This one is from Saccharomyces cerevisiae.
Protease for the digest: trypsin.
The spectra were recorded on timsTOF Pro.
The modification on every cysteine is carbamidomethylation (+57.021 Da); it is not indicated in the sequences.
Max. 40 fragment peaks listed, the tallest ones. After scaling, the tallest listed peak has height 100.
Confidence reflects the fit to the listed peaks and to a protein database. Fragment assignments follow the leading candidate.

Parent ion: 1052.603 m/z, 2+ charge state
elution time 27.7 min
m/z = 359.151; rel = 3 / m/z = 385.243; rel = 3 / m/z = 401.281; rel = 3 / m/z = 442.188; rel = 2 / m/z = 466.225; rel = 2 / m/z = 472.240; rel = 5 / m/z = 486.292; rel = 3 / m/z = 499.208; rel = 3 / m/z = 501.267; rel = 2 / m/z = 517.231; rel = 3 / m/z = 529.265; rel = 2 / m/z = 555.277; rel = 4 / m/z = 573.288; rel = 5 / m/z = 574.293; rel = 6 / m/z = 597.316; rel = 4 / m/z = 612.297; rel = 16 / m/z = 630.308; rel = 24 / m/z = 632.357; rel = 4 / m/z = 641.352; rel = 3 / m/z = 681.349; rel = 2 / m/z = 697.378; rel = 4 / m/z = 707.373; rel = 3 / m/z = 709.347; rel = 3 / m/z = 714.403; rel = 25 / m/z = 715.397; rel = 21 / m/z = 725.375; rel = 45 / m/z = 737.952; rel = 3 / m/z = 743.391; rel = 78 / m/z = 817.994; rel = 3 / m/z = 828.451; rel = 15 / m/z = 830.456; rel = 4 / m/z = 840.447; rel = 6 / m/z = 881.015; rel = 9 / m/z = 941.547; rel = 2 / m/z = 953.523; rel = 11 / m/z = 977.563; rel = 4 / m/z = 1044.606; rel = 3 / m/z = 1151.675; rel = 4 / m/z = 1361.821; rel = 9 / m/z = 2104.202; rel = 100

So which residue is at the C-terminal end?
Arginine, symbol R.

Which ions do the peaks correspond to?
mz,ion
401.281,y3
714.403,y6
828.451,y7
941.547,y8
1151.675,y10
1361.821,y12
737.952,y13²⁺
881.015,y16²⁺
472.240,b4
573.288,b5
630.308,b6
743.391,b7
840.447,b8
953.523,b9
697.378,y6-NH3
555.277,b5-H2O
612.297,b6-H2O
725.375,b7-H2O
715.397,a7
2104.202,prec

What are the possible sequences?
1) LTEQTGIPLPLINPSELLR, 99%